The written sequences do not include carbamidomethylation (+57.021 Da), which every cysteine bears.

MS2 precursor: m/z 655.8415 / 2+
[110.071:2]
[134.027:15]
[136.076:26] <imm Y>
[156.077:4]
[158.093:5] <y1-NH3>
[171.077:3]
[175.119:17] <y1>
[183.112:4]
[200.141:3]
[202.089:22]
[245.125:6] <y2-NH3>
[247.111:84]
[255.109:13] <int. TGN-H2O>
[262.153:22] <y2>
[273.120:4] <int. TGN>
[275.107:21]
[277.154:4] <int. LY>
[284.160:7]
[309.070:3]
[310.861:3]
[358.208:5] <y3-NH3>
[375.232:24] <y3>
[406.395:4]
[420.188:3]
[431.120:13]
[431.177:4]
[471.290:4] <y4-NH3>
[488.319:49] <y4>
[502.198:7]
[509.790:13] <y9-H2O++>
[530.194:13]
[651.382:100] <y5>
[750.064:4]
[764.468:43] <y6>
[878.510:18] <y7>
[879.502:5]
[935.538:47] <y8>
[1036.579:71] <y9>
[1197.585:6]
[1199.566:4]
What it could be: {"LCTGNLYLLSR with an M+1 precursor": "85%"}
Modifications: only the fixed ones; Formula: C57H96N16O17S; Calculated mass: 1308.6860 Da; Bonds covered: 9 of 10

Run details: The sample is from Homo sapiens. Enzyme: trypsin. Fragmentation was done with HCD.